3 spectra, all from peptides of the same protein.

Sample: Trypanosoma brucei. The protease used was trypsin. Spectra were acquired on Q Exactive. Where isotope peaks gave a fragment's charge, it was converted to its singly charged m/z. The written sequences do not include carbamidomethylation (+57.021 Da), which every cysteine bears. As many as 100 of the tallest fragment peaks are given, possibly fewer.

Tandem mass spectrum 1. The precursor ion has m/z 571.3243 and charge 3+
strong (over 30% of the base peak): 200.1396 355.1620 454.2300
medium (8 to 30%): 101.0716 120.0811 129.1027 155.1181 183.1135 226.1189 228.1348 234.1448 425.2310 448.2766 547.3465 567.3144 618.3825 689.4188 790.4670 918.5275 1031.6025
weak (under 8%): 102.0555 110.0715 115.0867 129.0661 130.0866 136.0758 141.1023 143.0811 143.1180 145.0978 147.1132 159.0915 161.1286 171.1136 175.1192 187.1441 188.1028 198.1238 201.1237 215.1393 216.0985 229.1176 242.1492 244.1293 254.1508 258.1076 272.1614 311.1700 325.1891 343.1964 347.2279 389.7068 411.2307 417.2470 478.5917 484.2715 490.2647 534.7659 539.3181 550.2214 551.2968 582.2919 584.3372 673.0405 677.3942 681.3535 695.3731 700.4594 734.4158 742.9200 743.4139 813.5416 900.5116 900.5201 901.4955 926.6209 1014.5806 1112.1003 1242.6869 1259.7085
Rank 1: NIPQEVLQTAAVTLSK
Reliability: 99%
Interpreted peaks: 147.1132 y1; 234.1448 y2; 347.2279 y3; 448.2766 y4; 547.3465 y5; 618.3825 y6; 689.4188 y7; 790.4670 y8; 918.5275 y9; 1031.6025 y10; 1259.7085 y12; 742.9200 y14 2+; 228.1348 b2; 325.1891 b3; 582.2919 b5; 681.3535 b6; 129.1027 y1-H2O; 130.0866 y1-NH3; 900.5116 y9-H2O; 901.4955 y9-NH3; 1014.5806 y10-NH3; 1242.6869 y12-NH3; 734.4158 y14-NH3 2+; 200.1396 a2; 115.0867 AA-CO internal; 143.0811 AA internal; 143.1180 AV-CO internal; 171.1136 AV internal; 183.1135 VT-H2O internal; 187.1441 TL-CO internal; 198.1238 PQ-CO internal; 201.1237 VT internal; 215.1393 TL internal; 226.1189 PQ internal; 229.1176 EV internal; 242.1492 LQ internal; 244.1293 TAA internal; 254.1508 AVT-H2O internal; 258.1076 QE internal; 272.1614 AVT internal; 343.1964 LQT internal; 355.1620 PQE internal; 454.2300 PQEV internal; 567.3144 PQEVL internal; 695.3731 PQEVLQ internal; 101.0716 Imm-Q; 102.0555 Imm-E

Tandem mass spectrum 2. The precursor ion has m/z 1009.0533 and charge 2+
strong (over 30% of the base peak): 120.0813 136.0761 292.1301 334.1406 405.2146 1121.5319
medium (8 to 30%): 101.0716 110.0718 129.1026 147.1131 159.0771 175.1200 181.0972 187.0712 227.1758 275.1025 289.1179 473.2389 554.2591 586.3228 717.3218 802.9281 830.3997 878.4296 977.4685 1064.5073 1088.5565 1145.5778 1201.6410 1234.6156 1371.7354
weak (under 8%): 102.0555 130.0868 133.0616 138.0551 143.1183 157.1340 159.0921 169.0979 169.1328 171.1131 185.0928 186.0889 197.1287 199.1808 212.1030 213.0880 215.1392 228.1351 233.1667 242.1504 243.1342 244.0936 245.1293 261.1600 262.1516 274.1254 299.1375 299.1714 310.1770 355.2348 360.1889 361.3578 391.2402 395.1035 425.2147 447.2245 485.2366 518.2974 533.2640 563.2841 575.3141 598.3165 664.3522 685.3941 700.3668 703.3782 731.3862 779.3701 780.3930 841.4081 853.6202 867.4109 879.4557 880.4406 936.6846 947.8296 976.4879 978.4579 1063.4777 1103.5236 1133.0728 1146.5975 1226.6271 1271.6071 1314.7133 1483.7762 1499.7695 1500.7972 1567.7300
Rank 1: YQLLQGILSTNTVLYYK
Reliability: 99%
Interpreted peaks: 147.1131 y1; 310.1770 y2; 473.2389 y3; 586.3228 y4; 685.3941 y5; 1088.5565 y9; 1201.6410 y10; 1314.7133 y11; 1371.7354 y12; 292.1301 b2; 405.2146 b3; 518.2974 b4; 703.3782 b6; 129.1026 y1-H2O; 130.0868 y1-NH3; 275.1025 b2-NH3; 299.1714 LQG internal; 355.2348 QLL internal; 101.0716 Imm-Q; 136.0761 Imm-Y

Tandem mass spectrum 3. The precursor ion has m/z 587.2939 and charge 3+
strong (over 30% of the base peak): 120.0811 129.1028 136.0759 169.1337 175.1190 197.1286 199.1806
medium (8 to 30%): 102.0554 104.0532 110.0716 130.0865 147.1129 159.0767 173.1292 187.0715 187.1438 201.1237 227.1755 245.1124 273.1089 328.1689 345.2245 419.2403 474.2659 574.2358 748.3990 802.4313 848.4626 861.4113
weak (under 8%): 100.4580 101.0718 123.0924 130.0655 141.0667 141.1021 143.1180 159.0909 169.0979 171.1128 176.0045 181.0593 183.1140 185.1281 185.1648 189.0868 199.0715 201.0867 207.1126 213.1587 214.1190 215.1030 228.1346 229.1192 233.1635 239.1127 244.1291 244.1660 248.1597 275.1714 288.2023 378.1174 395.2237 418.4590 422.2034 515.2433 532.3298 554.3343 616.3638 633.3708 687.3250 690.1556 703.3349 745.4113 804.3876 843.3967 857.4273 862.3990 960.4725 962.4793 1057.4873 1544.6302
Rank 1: ILPVMMDVGTDNEGLR
Reliability: 99%
Interpreted peaks: 175.1190 y1; 288.2023 y2; 345.2245 y3; 474.2659 y4; 703.3349 y6; 804.3876 y7; 861.4113 y8; 960.4725 y9; 227.1755 b2; 554.3343 b5; 843.3967 y8-H2O; 422.2034 y8-H2O 2+; 1057.4873 y10-H2O; 199.1806 a2; 328.1689 PVM internal; 378.1174 MMD internal; 574.2358 PVMMD internal; 102.0554 Imm-E; 104.0532 Imm-M

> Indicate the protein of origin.
Malic enzyme (Tb11.02.3130, Q385M3).

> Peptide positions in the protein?
YQLLQGILSTNTVLYYK (73-89), ILPVMMDVGTDNEGLR (189-204), NIPQEVLQTAAVTLSK (479-494).

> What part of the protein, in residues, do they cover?
49 of 571 residues; coverage 9%.